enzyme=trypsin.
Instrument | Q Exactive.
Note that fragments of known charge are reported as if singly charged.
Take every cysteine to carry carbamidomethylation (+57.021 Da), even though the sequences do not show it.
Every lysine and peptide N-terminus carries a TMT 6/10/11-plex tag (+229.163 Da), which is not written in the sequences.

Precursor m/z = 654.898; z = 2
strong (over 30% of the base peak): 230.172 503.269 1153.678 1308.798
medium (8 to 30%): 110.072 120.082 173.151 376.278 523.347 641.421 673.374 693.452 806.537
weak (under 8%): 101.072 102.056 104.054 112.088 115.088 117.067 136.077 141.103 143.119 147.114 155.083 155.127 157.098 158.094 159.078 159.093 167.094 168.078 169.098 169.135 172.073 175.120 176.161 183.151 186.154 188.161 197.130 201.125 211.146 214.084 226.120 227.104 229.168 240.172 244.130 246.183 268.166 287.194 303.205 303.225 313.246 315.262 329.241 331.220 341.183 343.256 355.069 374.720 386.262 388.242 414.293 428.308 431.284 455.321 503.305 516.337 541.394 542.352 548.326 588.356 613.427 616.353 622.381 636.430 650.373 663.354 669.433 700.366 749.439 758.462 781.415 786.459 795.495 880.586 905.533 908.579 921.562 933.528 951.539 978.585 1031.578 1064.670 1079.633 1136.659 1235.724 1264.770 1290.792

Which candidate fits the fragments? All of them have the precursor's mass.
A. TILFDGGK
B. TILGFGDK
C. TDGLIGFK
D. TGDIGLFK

TGDIGLFK, labeled D. b and y ions matched in the spectrum: 4 for A, 5 for B, 10 for C and 14 for D.

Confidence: 99%
Ion assignments: 376.278: y(1); 523.347: y(2); 636.430: y(3); 693.452: y(4); 806.537: y(5); 921.562: y(6); 978.585: y(7); 331.220: b(1); 388.242: b(2); 503.269: b(3); 616.353: b(4); 673.374: b(5); 786.459: b(6); 933.528: b(7); 303.225: a(1); 588.356: a(4); 758.462: a(6); 905.533: a(7); 1308.798: parent; 120.082: immonium F; 230.172: whole tag